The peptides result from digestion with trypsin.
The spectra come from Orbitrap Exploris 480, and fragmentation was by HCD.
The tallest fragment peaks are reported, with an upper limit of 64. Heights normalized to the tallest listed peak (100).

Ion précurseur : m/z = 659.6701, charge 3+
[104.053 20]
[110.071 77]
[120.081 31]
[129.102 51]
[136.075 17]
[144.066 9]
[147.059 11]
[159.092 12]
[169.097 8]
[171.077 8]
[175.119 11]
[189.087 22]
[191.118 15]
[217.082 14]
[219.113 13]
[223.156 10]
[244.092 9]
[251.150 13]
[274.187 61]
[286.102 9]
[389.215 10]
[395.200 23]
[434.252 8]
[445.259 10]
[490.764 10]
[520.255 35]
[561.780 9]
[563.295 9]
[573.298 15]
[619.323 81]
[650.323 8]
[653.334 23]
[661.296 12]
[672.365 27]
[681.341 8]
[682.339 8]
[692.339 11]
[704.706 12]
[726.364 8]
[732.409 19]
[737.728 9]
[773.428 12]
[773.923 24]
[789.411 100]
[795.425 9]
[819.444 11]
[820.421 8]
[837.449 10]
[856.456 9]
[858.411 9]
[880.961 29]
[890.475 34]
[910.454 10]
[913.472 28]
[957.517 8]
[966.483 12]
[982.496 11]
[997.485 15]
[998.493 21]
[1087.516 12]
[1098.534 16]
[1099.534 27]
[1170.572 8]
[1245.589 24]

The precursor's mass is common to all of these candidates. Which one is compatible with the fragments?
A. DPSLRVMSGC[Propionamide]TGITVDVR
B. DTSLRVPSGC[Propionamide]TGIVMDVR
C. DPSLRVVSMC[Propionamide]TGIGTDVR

B, DTSLRVPSGC[Propionamide]TGIVMDVR. b and y ions that find a matching peak: 3 for A, 16 for B and 3 for C.

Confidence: 90%
What each peak is:
175.119,y1
274.187,y2
389.215,y3
520.255,y4
619.323,y5
732.409,y6
890.475,y8
837.449,y15^2+
880.961,y16^2+
217.082,b2
573.298,b5
672.365,b6
856.456,b8
913.472,b9
1087.516,b10
1245.589,b12
286.102,b3-H2O
1170.572,b11-H2O
189.087,a2
104.053,imm(M)